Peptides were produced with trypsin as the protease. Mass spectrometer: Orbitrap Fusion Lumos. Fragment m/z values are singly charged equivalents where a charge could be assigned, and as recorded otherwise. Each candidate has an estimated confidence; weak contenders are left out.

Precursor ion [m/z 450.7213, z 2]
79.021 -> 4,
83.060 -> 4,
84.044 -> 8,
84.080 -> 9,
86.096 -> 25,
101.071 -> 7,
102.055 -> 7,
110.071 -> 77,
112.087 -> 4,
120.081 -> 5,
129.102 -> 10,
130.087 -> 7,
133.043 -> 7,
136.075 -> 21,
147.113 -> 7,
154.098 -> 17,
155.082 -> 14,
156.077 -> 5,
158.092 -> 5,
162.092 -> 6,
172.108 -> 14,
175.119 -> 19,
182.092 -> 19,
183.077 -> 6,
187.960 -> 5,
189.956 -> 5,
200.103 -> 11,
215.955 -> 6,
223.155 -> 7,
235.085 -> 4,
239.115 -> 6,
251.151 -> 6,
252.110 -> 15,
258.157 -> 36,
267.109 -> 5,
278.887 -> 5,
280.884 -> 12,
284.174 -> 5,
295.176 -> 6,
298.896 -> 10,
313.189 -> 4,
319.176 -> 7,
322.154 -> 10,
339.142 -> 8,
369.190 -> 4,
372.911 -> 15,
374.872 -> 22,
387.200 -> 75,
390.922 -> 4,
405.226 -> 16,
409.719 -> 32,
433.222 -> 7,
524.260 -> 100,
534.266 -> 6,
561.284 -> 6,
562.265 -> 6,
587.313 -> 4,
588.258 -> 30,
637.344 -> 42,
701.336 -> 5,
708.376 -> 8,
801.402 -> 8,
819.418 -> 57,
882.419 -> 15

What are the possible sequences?
QALHEM(+15.99)R 95%

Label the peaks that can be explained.
| m/z | ion |
|---|---|
| 84.044 | immonium E-H2O |
| 86.096 | immonium L/I |
| 101.071 | a1 |
| 102.055 | immonium E |
| 110.071 | immonium H |
| 112.087 | immonium R-NH3 |
| 158.092 | y1-NH3 |
| 172.108 | a2 |
| 175.119 | y1 |
| 182.092 | b2-H2O |
| 183.077 | b2-NH3 |
| 200.103 | b2 |
| 258.157 | y2-CH4SO |
| 295.176 | b3-H2O |
| 313.189 | b3 |
| 322.154 | y2 |
| 387.200 | y3-CH4SO |
| 433.222 | b4-NH3 |
| 524.260 | y4-CH4SO |
| 561.284 | b5-H2O |
| 562.265 | b5-NH3 |
| 588.258 | y4 |
| 637.344 | y5-CH4SO |
| 701.336 | y5 |
| 708.376 | y6-CH4SO |

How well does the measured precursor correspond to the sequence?
Computed m/z 450.7214, giving -0.3 ppm error.

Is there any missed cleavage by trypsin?
Zero.

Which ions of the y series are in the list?
y1, y2, y4 and y5.

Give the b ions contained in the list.
b2 and b3.